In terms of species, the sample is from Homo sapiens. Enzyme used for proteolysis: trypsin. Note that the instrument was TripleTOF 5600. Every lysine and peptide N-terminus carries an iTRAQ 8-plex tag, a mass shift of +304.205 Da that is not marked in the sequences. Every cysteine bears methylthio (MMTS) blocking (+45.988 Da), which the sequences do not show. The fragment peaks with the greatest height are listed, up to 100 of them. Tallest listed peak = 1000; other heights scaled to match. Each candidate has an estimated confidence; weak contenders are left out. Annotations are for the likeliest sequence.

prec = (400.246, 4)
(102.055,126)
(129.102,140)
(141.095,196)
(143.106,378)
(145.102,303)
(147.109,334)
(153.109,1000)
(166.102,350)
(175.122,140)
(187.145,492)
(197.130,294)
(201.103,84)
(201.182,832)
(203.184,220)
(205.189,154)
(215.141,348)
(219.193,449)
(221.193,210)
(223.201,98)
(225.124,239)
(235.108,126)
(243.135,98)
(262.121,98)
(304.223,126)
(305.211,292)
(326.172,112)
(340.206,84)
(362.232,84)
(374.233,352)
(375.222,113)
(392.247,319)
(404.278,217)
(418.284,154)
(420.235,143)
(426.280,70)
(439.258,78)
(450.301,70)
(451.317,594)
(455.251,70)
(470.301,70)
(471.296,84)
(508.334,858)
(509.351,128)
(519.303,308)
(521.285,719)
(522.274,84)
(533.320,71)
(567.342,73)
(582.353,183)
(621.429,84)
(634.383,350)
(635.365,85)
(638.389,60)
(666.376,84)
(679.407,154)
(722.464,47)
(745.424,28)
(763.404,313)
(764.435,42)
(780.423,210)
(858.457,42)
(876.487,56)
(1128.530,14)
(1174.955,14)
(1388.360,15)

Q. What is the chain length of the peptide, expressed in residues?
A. It contains 9 residues.

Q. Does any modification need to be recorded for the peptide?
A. The answer is no.

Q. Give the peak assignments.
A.
  451.317 y1 +K
  508.334 y2 +G
  621.429 y3 +L
  722.464 y4 +T
  418.284 y5++ +L
  392.247 b1 +S
  521.285 b2 +E
  634.383 b3 +L
  763.404 b4 +E
  876.487 b5 +L
  533.320 precursor+++
  102.055 imm. E
  305.211 cleaved tag

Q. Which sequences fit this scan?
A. SELELTLGK, firm